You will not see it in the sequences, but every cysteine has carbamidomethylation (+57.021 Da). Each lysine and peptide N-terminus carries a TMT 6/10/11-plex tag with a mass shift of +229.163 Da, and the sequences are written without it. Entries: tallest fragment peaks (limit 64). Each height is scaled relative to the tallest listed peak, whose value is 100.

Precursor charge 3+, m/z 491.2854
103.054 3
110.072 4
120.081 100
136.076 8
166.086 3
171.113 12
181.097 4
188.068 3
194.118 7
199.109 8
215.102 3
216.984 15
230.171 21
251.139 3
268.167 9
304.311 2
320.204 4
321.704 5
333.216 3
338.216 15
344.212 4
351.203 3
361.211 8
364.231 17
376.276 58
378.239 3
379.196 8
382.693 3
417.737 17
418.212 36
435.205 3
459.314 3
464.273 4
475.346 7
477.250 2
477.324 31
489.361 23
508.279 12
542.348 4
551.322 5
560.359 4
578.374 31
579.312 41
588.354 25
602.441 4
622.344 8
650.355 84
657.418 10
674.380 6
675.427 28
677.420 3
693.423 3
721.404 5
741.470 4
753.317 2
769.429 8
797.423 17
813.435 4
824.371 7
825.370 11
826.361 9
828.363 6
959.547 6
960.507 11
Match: MFAAFPTTK, probability 99%
Mods: only the fixed ones
Error: +2.3 ppm
Explained intensity: 61%
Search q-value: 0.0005
Order taken from the database: none
Identified fragments:
- y1, 376.276
- y2, 477.324
- y3, 578.374
- y4, 675.427
- y4^2, 338.216
- b1, 361.211
- b2, 508.279
- b3, 579.312
- b4, 650.355
- b5, 797.423
- y2-H2O, 459.314
- y3-H2O, 560.359
- y4-H2O, 657.418
- a1, 333.216
- a3, 551.322
- a5, 769.429
- internal PT-CO, 171.113
- internal PT-H2O, 181.097
- internal PT, 199.109
- Imm-F, 120.081
- intact tag, 230.171

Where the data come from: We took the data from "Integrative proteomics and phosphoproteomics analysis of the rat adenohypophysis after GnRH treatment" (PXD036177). Sample organism: Rattus norvegicus. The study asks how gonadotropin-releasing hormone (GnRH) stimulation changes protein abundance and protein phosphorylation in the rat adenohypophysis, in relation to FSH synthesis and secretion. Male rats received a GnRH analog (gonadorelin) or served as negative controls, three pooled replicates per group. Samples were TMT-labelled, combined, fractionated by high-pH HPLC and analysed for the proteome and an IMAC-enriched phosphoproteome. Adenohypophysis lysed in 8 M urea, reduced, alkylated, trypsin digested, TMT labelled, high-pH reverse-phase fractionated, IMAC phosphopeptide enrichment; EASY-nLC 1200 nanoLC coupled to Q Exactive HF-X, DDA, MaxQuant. Sample conditions: material: adenohypophysis; multiplexed conditions: negative control and GnRH (gonadorelin) treated. The peptides come from proteins digested with trypsin. Fragmentation | HCD.